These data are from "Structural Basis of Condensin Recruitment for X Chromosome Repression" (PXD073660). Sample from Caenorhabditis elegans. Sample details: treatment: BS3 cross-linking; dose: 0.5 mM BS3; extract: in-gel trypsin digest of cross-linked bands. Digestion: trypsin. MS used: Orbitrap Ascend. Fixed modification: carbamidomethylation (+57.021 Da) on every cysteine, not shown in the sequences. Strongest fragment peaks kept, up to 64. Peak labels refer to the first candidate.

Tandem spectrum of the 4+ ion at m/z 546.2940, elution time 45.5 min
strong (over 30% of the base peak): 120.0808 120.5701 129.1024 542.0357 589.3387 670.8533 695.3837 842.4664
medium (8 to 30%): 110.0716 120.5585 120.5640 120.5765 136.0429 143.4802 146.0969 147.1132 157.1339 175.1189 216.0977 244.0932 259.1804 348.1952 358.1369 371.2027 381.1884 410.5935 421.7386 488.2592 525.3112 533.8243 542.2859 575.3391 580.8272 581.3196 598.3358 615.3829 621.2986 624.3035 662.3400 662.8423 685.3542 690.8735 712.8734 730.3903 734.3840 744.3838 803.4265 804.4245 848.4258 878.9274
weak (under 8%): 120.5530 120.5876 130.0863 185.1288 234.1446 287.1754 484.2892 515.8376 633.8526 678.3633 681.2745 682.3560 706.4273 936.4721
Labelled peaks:
| m/z | ion |
|---|---|
| 147.1132 | y1 |
| 234.1446 | y2 |
| 371.2027 | y3 |
| 484.2892 | y4 |
| 598.3358 | y5 |
| 695.3837 | y6 |
| 348.1952 | y6(2+) |
| 624.3035 | y10(2+) |
| 878.9274 | y15(2+) |
| 685.3542 | y18(3+) |
| 525.3112 | b10(2+) |
| 589.3387 | b11(2+) |
| 670.8533 | b12(2+) |
| 744.3838 | b13(2+) |
| 129.1024 | y1-H2O |
| 130.0863 | y1-NH3 |
| 678.3633 | y6-NH3 |
| 580.8272 | b11-NH3(2+) |
| 662.3400 | b12-NH3(2+) |
| 542.0357 | prec-NH3(4+) |
| 157.1339 | internal LA-CO |
| 185.1288 | internal LA |
| 110.0716 | Imm-H |
| 120.0808 | Imm-F |
| 542.2859 | prec-NH3(4+) 13C |
| 662.8423 | b12-NH3(2+) 13C |
Match: KLALTASHINQM[Dioxidation]FPNIHSK
Certainty: 0.90
Error: +4.8 ppm
Bonds covered: 12 of 18
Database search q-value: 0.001
Order taken from the database: L2-L4, T5-I9